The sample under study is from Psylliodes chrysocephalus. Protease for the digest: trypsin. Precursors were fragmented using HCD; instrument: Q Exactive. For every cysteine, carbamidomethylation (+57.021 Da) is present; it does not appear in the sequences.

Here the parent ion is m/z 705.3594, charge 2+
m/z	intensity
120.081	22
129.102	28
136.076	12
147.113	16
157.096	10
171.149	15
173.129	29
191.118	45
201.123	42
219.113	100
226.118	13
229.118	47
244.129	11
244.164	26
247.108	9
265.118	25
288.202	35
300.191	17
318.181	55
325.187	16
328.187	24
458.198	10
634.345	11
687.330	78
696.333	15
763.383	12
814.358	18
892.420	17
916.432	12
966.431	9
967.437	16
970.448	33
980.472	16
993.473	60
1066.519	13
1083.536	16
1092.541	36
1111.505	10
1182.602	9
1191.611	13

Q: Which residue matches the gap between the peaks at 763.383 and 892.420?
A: Subtraction gives 129.037, which matches the residue mass of glutamate (E) (129.043).

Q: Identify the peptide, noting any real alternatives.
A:
1) AFVVTEESASLEK 99%

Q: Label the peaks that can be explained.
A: 120.081 (imm F); 129.102 (y1-18); 147.113 (y1); 191.118 (a2); 219.113 (b2); 300.191 (internal VVT); 318.181 (b3); 634.345 (y6); 763.383 (y7); 892.420 (y8); 993.473 (y9); 1092.541 (y10); 1191.611 (y11)

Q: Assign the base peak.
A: What appears at m/z 219.113 is b2, namely the first 2 residues (AF), charge 1+.

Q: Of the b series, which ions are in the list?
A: b2 and b3.

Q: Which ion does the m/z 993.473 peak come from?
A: Assignment for m/z 993.473: y9, i.e. the last 9 residues (TEESASLEK), charge 1+.